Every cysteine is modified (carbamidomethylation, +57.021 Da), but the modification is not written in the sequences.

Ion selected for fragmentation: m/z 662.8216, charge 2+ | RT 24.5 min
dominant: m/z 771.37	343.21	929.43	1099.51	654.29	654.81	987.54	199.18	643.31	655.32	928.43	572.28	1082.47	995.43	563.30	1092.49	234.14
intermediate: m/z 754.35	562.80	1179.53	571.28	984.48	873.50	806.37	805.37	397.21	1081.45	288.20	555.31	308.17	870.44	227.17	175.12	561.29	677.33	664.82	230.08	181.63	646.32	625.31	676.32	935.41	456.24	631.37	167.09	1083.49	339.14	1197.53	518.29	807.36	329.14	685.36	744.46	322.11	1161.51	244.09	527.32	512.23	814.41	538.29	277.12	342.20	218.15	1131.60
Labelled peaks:
* 234.14 = y2+
* 397.21 = y3+
* 512.23 = y4+
* 754.35 = y6+
* 571.28 = b5+
* 928.43 = b8+
* 1161.51 = b10-NH3+
Peptide call: REGLDIEDYSK
Probability: 0.90
Modified residues: none | Chemical formula: C56H89N15O22 | Theoretical neutral mass: 1323.6307 Da | Explained intensity: 10% | From protein: t-SNARE affecting a late Golgi compartment protein 2 (TLG2, Q08144) | Residues: 219-229 | Residues whose order the peaks leave open: R1-D5, I6-E7, S10-K11

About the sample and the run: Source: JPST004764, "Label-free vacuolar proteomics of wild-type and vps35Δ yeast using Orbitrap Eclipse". Organism: Saccharomyces cerevisiae. The study asks which proteins, especially retromer cargoes, accumulate in the vacuole when the retromer subunit Vps35 is missing. Vacuoles were isolated from wild-type and vps35 deletion budding yeast grown to stationary phase and compared by label-free proteomics. Sample conditions: strain: BY4741; material: isolated vacuoles; genotype: vps35 deletion; time: stationary phase. Enzyme used for proteolysis: trypsin. The spectra come from Orbitrap Eclipse, and fragmentation was by HCD.